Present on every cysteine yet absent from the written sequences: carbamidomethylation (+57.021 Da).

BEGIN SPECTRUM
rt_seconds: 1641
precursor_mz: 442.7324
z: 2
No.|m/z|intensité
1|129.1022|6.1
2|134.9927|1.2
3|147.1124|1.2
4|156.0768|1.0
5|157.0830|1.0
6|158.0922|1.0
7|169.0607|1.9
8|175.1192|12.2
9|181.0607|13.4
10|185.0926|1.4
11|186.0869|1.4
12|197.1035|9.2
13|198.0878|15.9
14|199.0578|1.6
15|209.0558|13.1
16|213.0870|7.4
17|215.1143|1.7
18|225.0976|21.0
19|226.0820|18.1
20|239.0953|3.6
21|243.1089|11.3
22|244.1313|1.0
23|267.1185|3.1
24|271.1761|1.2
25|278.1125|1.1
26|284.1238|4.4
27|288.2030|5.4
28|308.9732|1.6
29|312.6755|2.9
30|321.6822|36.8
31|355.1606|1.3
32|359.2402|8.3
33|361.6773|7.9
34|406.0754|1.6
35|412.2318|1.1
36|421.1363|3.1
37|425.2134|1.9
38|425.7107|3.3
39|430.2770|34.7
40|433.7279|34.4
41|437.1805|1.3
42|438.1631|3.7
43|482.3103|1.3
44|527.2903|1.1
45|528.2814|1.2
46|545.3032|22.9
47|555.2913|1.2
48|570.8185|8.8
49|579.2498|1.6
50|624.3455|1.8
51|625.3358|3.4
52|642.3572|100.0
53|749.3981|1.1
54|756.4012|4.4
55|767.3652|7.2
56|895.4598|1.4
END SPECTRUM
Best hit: QNPDAALR 0.99
Chemical formula: C36H61N13O13 | Precursor mass error: -1.1 ppm | From protein: Coatomer subunit epsilon (COPE, O14579) | Neutral mass: 883.450 Da | Residues whose order the peaks leave open: none
Explained peaks:
| m/z | ion |
|---|---|
| 158.0922 | y(1)-NH3 |
| 175.1192 | y(1) |
| 185.0926 | internal-PD-CO |
| 213.0870 | internal-PD |
| 215.1143 | a(2) |
| 225.0976 | b(2)-H2O |
| 226.0820 | b(2)-NH3 |
| 243.1089 | b(2) |
| 271.1761 | y(2)-NH3 |
| 284.1238 | internal-PDA |
| 288.2030 | y(2) |
| 312.6755 | y(6)-H2O++ |
| 321.6822 | y(6)++ |
| 355.1606 | internal-PDAA |
| 359.2402 | y(3) |
| 430.2770 | y(4) |
| 433.7279 | p-H2O++ |
| 437.1805 | b(4)-H2O |
| 438.1631 | b(4)-NH3 |
| 527.2903 | y(5)-H2O |
| 528.2814 | y(5)-NH3 |
| 545.3032 | y(5) |
| 579.2498 | b(6)-H2O |
| 624.3455 | y(6)-H2O |
| 625.3358 | y(6)-NH3 |
| 642.3572 | y(6) |
| 756.4012 | y(7) |

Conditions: The sample analysed here came from Homo sapiens. Fragmentation method: HCD.